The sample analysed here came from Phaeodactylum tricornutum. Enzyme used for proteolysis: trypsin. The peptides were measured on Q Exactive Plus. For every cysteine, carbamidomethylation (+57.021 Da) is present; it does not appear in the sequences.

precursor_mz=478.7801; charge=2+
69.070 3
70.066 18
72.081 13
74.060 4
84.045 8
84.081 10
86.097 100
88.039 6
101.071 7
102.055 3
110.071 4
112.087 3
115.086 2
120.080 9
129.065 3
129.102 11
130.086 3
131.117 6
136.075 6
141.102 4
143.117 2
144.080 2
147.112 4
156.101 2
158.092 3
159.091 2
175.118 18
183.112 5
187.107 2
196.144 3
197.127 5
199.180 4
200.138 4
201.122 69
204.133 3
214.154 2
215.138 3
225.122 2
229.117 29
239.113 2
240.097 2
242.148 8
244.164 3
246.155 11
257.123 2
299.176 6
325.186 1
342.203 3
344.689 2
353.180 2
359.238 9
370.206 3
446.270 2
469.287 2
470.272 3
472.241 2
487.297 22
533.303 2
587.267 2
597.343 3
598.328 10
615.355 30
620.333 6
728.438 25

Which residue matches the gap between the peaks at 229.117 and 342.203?
The separation is 113.086, consistent with leucine or isoleucine (L/I) at residue mass 113.084.

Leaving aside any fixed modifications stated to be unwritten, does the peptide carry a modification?
None.

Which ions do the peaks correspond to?
84.05 (immonium Q-17) | 86.10 (immonium L/I) | 88.04 (a1) | 101.07 (immonium Q) | 112.09 (immonium R-17) | 158.09 (y1-17) | 175.12 (y1) | 201.12 (a2) | 214.15 (int(LQ-28)) | 229.12 (b2) | 242.15 (int(LQ)) | 246.16 (y2) | 257.12 (int(QQ)) | 342.20 (b3) | 359.24 (y3) | 370.21 (int(LQQ)) | 469.29 (y4-18) | 487.30 (y4) | 615.36 (y5) | 728.44 (y6)

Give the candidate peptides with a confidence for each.
DLLQQIAR
Assignment confidence: near certain
Could also be: none found